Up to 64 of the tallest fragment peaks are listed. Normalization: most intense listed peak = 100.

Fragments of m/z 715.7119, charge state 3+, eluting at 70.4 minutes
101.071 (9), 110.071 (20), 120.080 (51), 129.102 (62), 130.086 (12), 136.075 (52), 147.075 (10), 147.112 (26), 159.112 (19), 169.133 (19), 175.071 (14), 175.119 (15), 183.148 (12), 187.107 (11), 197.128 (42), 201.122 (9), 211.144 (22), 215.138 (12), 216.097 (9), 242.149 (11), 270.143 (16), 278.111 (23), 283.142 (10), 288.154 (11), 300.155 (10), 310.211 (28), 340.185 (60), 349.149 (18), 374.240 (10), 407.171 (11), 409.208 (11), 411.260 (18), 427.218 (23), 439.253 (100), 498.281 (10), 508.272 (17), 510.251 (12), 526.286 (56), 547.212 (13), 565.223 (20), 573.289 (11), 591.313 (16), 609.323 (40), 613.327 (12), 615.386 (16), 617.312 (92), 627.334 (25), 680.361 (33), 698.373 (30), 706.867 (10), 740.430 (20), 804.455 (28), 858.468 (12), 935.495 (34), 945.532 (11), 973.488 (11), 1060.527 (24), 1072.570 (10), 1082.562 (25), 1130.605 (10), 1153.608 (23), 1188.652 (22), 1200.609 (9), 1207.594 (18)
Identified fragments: 147.112 [y1] | 374.240 [y3] | 615.386 [y5] | 858.468 [y7] | 973.488 [y8] | 1060.527 [y9] | 1207.594 [y10] | 175.071 [b2] | 288.154 [b3] | 740.430 [b7] | 129.102 [y1-H2O] | 130.086 [y1-NH3] | 270.143 [b3-H2O] | 147.075 [a2] | 101.071 [Q immonium] | 120.080 [F immonium]
Best candidate: SSILKPNPTFSDNELQNIK, almost certain
Modifications: none; Elemental formula: C94H153N25O32; Monoisotopic mass: 2144.1113 Da; Source protein: NERD domain-containing protein (VC_0811, Q9KTS7); Location: 182-200; Protein's organism: Vibrio cholerae; Neutral mass: 2144.114 Da; Residues the ladder does not order: L4-N7, P8-T9, N13-E14, L15-Q16, N17-I18

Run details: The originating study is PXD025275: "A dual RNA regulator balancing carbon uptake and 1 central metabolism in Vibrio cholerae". This one is from Vibrio cholerae O1 biovar El Tor str. N16961. Recorded for this sample: material: cell lysate immunoprecipitate; genotype: wild type with SPA-tagged vcdP over-expression plasmid; treatment: anti-FLAG pull-down; medium: LB; time: mid-log phase. The protein sample was treated with trypsin for digestion. Acquisition details: instrument Q Exactive Plus, fragmentation HCD.